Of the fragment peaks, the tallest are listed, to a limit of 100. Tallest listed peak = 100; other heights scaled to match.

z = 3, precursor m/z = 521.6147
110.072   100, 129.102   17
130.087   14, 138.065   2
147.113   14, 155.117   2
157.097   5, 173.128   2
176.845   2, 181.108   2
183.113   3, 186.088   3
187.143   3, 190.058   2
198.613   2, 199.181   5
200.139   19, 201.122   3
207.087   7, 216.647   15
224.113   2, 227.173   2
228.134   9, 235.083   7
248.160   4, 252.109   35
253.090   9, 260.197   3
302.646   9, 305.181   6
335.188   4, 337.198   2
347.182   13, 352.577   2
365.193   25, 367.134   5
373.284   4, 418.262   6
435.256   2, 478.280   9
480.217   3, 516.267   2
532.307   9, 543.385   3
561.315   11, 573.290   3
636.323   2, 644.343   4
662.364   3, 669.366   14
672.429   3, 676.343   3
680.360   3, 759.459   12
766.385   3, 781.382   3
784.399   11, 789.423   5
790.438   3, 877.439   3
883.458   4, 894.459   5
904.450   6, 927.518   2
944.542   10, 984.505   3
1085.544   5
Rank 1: HNIITTVDHNLGTK
Reliability: confident, 99%
Mods: none | Error: +0.6 ppm | Organism: Echinococcus multilocularis
Ion assignments:
immonium H: 110.07
y1-H2O: 129.10
y1-NH3: 130.09
y1: 147.11
int. II-CO: 199.18
int. NI-CO: 200.14
y4-NH3++: 201.12
a2: 224.11
int. II: 227.17
int. NI: 228.13
b2-NH3: 235.08
y2: 248.16
b2: 252.11
int. DH: 253.09
y3: 305.18
y6++: 335.19
a3: 337.20
b3-H2O: 347.18
b3: 365.19
int. DHN: 367.13
y4: 418.26
b4: 478.28
int. DHNL: 480.22
b9++: 516.27
y5: 532.31
b5-H2O: 561.32
b10++: 573.29
b6-H2O: 662.36
y6: 669.37
b6: 680.36
y7-H2O: 766.39
y7: 784.40
b8-NH3: 877.44
y8: 883.46
b8: 894.46
y9: 984.51
y10: 1085.54
Probable second peptide in the scan: VGQSEAVLLK (2+, m/z 522.31): b2 157.10, y2 260.20, y5 543.39, y6 672.43, y7 759.46, y9 944.54

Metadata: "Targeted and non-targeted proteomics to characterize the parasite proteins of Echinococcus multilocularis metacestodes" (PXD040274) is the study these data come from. The sample analysed here came from Echinococcus multilocularis. Sample conditions: material: metacestode vesicle tissue; method: nanoLC C18, Q Exactive, data-dependent label-free. Proteins were cut into peptides with trypsin. Fragmentation type: HCD.